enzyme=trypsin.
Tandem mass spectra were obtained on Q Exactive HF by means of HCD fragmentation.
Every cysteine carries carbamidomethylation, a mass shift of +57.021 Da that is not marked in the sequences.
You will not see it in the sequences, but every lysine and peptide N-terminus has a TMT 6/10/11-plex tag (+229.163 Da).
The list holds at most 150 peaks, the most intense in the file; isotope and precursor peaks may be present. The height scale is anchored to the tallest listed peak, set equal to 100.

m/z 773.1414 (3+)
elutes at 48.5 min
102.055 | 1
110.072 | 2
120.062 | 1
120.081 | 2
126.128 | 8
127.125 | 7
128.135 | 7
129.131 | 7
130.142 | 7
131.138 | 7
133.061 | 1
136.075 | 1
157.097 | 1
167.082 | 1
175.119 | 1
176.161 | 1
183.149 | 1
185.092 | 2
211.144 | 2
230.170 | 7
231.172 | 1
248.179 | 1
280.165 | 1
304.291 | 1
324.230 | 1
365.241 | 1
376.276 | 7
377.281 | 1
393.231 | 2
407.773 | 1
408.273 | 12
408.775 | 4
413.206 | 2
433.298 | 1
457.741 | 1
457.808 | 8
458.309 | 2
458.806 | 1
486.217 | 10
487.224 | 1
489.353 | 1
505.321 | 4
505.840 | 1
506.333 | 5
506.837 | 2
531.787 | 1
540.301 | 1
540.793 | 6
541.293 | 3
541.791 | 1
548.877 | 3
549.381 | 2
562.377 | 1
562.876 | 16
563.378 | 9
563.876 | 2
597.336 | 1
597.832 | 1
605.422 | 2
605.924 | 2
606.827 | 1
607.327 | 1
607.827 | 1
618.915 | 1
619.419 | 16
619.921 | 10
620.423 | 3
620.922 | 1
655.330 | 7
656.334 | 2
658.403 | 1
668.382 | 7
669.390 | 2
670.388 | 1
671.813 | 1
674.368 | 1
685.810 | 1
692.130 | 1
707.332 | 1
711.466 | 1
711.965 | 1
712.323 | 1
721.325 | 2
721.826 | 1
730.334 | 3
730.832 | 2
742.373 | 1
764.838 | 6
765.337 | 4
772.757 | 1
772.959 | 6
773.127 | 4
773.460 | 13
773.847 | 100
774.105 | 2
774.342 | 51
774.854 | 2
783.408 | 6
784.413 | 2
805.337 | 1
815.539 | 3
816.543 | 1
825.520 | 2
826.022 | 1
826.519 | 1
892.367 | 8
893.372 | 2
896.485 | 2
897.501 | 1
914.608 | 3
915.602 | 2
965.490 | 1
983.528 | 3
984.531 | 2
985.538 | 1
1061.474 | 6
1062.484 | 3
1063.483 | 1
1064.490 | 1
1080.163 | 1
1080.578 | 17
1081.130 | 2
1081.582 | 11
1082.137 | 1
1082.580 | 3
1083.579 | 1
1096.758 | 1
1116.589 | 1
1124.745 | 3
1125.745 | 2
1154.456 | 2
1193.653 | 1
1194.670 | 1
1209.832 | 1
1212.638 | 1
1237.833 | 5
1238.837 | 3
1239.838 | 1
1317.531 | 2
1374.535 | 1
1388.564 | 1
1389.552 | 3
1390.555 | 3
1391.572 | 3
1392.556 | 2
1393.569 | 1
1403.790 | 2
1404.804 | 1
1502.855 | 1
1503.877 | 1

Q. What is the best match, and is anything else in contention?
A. LKDVPLLPSLDYEK (firm, 99%)

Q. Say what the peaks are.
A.
102.055 → imm. E
126.128 → reporter
127.125 → reporter
128.135 → reporter
129.131 → reporter
130.142 → reporter
131.138 → reporter
136.075 → imm. Y
157.097 → int(PS-CO)
167.082 → int(PS-H2O)
183.149 → int(PL-CO)
185.092 → int(PS)
211.144 → int(PL)
230.170 → whole tag
231.172 → whole tag isotope
324.230 → int(PLL)
376.276 → y1
377.281 → y1 isotope
408.273 → b3^2
408.775 → b3^2 isotope
413.206 → int(PSLD)
457.808 → b4^2
458.309 → b4^2 isotope
505.321 → y2
506.333 → b5^2
506.837 → b5^2 isotope
531.787 → y7-H2O^2
540.793 → y7^2
541.293 → y7^2 isotope
541.791 → y7^2 2nd isotope
562.876 → b6^2
563.378 → b6^2 isotope
563.876 → b6^2 2nd isotope
597.336 → y8^2
619.419 → b7^2
619.921 → b7^2 isotope
620.423 → b7^2 2nd isotope
620.922 → b7^2 3rd isotope
668.382 → y3
669.390 → y3 isotope
670.388 → y3 2nd isotope
711.466 → b9^2
711.965 → b9^2 isotope
783.408 → y4
784.413 → y4 isotope
815.539 → b3
816.543 → b3 isotope
825.520 → b11^2
826.022 → b11^2 isotope
826.519 → b11^2 2nd isotope
896.485 → y5
914.608 → b4
983.528 → y6
984.531 → y6 isotope
985.538 → y6 2nd isotope
1080.578 → y7
1081.582 → y7 isotope
1082.580 → y7 2nd isotope
1083.579 → y7 3rd isotope
1096.758 → a6
1124.745 → b6
1125.745 → b6 isotope
1193.653 → y8
1209.832 → a7
1237.833 → b7
1238.837 → b7 isotope
1239.838 → b7 2nd isotope
1403.790 → y10
1404.804 → y10 isotope
1502.855 → y11